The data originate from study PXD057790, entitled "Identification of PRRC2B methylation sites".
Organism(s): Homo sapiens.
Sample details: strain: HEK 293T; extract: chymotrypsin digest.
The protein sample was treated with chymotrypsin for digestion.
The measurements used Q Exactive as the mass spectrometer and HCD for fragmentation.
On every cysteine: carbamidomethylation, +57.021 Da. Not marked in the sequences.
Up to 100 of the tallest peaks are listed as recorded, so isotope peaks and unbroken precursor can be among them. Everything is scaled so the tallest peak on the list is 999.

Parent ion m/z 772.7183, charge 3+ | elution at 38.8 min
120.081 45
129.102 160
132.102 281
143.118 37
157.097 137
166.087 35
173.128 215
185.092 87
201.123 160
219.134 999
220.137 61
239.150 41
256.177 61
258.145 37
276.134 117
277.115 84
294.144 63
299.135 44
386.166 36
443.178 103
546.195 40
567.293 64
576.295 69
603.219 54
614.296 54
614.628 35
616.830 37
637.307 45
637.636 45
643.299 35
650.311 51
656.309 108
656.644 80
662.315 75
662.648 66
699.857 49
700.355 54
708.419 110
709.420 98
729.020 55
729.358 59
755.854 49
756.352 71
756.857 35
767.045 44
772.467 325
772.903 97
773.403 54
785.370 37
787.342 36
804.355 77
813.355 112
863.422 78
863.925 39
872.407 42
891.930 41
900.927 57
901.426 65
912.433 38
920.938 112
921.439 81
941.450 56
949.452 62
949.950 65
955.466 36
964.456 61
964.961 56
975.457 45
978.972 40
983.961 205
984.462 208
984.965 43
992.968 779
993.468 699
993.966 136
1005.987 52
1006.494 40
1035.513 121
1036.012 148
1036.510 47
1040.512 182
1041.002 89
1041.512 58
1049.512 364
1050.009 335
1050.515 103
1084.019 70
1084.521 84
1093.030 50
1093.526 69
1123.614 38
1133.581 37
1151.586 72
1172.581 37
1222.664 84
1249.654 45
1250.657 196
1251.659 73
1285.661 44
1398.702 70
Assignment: SPGGSCGPIKVKTEPTEDSGISL
Est. probability: 0.99
Chemical formula: C97H162N26O37S
Calculated monoisotopic mass: 2315.1315 Da
Explained intensity: 61%
Backbone bonds with an ion: 15 of 22
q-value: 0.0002
Observed mass: 2315.133 Da
Stretches of unproven order: S1-P2, P8-I9, K12-E14, P15-E17
Peak annotations: 132.102 is y1, 157.097 is a2, 185.092 is b2, 201.123 is y2-18, 219.134 is y2, 220.137 is y2+i, 258.145 is internal SGI, 299.135 is b4, 386.166 is b5, 443.178 is internal PTED, 546.195 is b6, 576.295 is b12-17(2+), 603.219 is b7, 699.857 is b14(2+), 700.355 is b14(2+)+i, 767.045 is p-17(3+), 813.355 is b9, 863.422 is b17(2+), 863.925 is b17(2+)+i, 912.433 is b18-17(2+), 920.938 is b18(2+), 921.439 is b18(2+)+i, 941.450 is b10, 964.456 is b19(2+), 964.961 is b19(2+)+i, 983.961 is b20-18(2+), 984.462 is b20-18(2+)+i, 984.965 is b20-18(2+)+2i, 992.968 is b20(2+), 993.468 is b20(2+)+i, 993.966 is b20(2+)+2i, 1040.512 is b11, 1041.512 is b11+i, 1049.512 is b21(2+), 1050.009 is b21(2+)+i, 1050.515 is b21(2+)+2i, 1084.019 is b22-18(2+), 1084.521 is b22-18(2+)+i, 1093.030 is b22(2+), 1093.526 is b22(2+)+i, 1151.586 is b12-17, 1398.702 is b14